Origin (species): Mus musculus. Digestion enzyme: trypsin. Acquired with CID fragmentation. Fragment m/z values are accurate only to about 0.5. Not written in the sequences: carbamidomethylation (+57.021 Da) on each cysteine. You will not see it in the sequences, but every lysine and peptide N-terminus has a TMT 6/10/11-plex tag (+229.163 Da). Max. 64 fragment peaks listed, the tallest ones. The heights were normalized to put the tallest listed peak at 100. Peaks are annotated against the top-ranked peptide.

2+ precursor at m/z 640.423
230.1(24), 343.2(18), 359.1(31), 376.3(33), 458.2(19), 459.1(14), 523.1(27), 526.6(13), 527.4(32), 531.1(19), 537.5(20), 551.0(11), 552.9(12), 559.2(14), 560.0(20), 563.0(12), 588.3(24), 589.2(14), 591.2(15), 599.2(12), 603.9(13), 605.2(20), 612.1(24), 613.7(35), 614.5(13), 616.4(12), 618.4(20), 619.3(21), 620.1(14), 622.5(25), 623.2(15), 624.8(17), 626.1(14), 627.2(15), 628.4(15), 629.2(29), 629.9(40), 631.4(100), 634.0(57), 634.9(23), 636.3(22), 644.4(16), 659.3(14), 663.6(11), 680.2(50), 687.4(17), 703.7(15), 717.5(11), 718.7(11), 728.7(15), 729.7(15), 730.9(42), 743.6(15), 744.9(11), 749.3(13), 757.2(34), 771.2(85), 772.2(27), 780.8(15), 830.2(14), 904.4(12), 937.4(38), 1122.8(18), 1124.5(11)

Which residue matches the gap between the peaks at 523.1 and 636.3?
gap=113.2; residue=leucine or isoleucine (L/I); residue mass=113.1

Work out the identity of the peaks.
343.2  b1
359.1  y1-17
376.3  y1
523.1  y2
531.1  b3
619.3  y3-17
631.4  prec-18^2+
636.3  y3
644.4  b4
749.3  y4
757.2  b5
904.4  b6
937.4  y6

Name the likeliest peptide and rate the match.
1. LTSILFK, 0.95

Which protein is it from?
Protein diaphanous homolog 2 (Diaph2, O70566), residues 791 to 797.

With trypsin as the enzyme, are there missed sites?
Zero.